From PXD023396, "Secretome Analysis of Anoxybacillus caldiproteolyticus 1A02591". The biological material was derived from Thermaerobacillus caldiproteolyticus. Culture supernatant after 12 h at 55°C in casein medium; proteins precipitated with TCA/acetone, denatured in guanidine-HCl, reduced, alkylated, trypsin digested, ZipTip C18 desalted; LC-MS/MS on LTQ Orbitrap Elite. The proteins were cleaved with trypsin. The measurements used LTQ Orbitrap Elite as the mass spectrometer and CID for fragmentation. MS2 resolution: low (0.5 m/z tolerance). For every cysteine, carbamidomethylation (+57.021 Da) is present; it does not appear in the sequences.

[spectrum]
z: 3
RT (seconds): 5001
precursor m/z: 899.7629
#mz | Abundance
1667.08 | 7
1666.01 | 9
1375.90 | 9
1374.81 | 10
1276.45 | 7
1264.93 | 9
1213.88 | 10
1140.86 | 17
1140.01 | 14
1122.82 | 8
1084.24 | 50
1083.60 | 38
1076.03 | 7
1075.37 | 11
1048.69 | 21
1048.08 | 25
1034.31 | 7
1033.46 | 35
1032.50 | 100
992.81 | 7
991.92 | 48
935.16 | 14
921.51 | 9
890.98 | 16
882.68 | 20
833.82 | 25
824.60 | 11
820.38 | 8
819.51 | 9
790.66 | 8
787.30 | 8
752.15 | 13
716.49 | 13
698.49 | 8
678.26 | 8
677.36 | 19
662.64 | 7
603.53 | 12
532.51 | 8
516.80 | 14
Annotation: 1032.50 (y9), 662.64 (y11++ +KY), 890.98 (y15++), 991.92 (y17++ +NS), 1048.08 (y18++ +I), 1083.60 (y19++ +A), 1140.01 (y20++ +I), 1213.88 (y21++ +F), 532.51 (b5), 603.53 (b6 +A), 716.49 (b7 +I), 1374.81 (b13), 752.15 (b14++ +K), 1666.01 (b15 +Y), 1276.45 (b23++), 698.49 (b7-H2O), 824.60 (b15-H2O++), 833.82 (b15++ or y14++), 1033.46 (y9 isotope), 1375.90 (b13 isotope), 1667.08 (b15 isotope)
Ranked matches:
  GITFIAINSNDVEKYPDDSPENMK (0.99)
Formula: C117H181N29O42S
Precursor error: +1.1 ppm
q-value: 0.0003
Source protein: Peroxiredoxin (HNR31_002113, A0A7V9Z7E9)
Protein positions: 70-93
Species: Thermaerobacillus caldiproteolyticus
Order not fixed by the main ion series: G1-T3, N8-S9, N10-E13, P16-M23